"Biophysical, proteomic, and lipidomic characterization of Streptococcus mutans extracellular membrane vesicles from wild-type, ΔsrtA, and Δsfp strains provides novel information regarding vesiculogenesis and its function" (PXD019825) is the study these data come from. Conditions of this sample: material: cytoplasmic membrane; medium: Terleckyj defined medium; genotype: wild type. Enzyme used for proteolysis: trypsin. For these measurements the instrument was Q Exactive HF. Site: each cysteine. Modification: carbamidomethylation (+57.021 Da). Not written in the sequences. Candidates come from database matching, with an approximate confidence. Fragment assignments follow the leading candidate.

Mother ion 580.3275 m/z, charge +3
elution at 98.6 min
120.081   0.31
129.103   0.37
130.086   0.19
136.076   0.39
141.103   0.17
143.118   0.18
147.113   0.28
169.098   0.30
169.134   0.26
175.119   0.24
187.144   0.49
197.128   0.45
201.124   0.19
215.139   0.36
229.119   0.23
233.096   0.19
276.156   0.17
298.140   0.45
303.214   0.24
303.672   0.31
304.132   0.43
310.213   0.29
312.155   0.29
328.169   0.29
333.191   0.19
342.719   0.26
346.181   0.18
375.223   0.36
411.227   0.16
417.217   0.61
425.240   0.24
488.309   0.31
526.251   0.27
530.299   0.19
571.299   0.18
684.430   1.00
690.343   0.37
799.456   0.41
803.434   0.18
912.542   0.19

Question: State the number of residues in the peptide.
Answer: It has 16 residues.

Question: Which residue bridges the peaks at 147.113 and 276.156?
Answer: The difference is 129.043, which corresponds to glutamate (E), residue mass 129.043.

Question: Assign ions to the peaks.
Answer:
684.430	y6
417.217	b4
187.144	a2
197.128	b2-H2O
298.140	int PAE
304.132	int TMA
799.456	y7
129.103	y1-H2O
375.223	y3
215.139	b2
488.309	y4
169.098	int PA
312.155	int DPV
310.213	int PVI
328.169	b3-H2O
147.113	y1
526.251	int PAEID
342.719	y6^2
425.240	int IDPV
229.119	int ID
530.299	b5
912.542	y8
130.086	y1-NH3
201.124	int ID-CO
233.096	int TM
346.181	b3
141.103	int PA-CO
276.156	y2
411.227	int IPAE

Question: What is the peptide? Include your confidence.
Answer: ITMAIPAEIDPVIVEK
Match confidence: very strong

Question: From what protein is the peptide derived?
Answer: D-alanine--D-alanine ligase (ddl, P95803), residues 253 to 268.